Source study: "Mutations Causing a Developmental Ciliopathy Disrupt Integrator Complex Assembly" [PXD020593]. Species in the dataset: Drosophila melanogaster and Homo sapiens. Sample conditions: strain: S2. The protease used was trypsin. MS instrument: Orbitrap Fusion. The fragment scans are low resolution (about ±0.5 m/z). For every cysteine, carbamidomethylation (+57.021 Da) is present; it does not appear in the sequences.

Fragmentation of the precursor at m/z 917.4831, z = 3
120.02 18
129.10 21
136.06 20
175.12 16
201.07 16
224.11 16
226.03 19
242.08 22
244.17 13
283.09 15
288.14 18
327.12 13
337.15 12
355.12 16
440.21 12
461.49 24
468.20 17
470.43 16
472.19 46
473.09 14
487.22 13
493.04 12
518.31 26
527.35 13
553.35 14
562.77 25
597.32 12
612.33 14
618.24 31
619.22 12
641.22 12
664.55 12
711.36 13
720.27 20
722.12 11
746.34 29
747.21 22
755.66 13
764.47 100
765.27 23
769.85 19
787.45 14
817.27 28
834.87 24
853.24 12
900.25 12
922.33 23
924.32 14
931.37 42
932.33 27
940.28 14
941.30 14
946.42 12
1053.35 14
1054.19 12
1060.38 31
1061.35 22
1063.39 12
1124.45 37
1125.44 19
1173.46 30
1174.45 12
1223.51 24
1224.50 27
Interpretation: DKPNPSTLSIAVPGSILENAQSNELR, 99%
Chemical formula: C117H196N34O42
Matched intensity: 49%
Backbone bonds with an ion: 14 of 25
Neutral mass: 2749.427 Da
Peak labels: 175.12 [y1]; 226.03 [b2-H2O]; 244.17 [b2]; 288.14 [y2]; 527.35 [b10 2+]; 562.77 [b11 2+]; 612.33 [b12 2+]; 618.24 [y5]; 619.22 [y5 13C]; 746.34 [y6]; 764.47 [y14 2+]; 817.27 [y7]; 853.24 [b8]; 922.33 [b9-H2O]; 931.37 [y8]; 932.33 [y8 13C]; 940.28 [b9]; 1053.35 [b10]; 1060.38 [y9]; 1061.35 [y9 13C]; 1124.45 [b11]; 1125.44 [b11 13C]; 1173.46 [y10]; 1174.45 [y10 13C]; 1223.51 [b12]